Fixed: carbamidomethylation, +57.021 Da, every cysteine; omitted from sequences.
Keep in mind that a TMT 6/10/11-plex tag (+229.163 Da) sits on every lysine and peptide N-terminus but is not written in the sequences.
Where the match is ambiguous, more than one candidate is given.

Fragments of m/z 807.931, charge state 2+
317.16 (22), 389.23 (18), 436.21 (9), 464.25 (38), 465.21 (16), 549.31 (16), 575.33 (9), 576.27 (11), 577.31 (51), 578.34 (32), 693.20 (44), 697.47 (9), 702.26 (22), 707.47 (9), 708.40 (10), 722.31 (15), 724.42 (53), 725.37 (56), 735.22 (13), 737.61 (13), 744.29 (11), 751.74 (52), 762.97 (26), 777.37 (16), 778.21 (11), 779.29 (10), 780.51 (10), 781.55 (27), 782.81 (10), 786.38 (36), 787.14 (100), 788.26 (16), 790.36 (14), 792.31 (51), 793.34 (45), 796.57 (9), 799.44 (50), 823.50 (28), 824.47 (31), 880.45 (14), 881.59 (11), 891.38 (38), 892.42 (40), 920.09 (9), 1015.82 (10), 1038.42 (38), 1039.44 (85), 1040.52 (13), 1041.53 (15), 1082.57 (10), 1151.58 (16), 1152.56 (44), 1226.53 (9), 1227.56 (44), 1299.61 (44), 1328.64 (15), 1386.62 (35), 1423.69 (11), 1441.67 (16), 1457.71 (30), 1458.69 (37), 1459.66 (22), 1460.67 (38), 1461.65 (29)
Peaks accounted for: 389.23 y3+ +TLR, 575.33 y5+ +GE, 735.22 y6+ +C, 792.31 y7+ +G, 891.38 y8+ +V, 1038.42 y9+ +F, 1151.58 y10+ +L, 576.27 y10++, 317.16 b1+ +S, 464.25 b2+ +F, 577.31 b3+ +L, 724.42 b4+ +F, 823.50 b5+ +V, 880.45 b6+ +G, 1040.52 b7+ +C, 1226.53 b9+ +GE, 436.21 a2+, 549.31 a3+
Top hit: SFLFVGCGETLR (firm)
Modified residues: only the fixed ones | Formula: C70[13C]4H116N17[15N]O20S | Theoretical neutral mass: 1613.8439 Da | Cleavages seen: 8 of 11 | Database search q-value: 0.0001 | Observed mass: 1613.847 Da | Order not fixed by the main ion series: G8-E9, T10-R12

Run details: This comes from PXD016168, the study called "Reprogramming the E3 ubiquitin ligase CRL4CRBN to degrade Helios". This one is from Homo sapiens. The sample: run type: fraction series; strain: Jurkat; material: cells; health: T-cell acute lymphoblastic leukemia cell line; time: 4 hours; tmt channels: vehicle (DMSO) x3, ALV1 1 µM, ALV2 1 µM; fraction: 3. The enzyme used for digestion was trypsin. Instrument: Orbitrap Fusion Lumos; fragmentation: CID. MS2 resolution: low (0.5 m/z tolerance).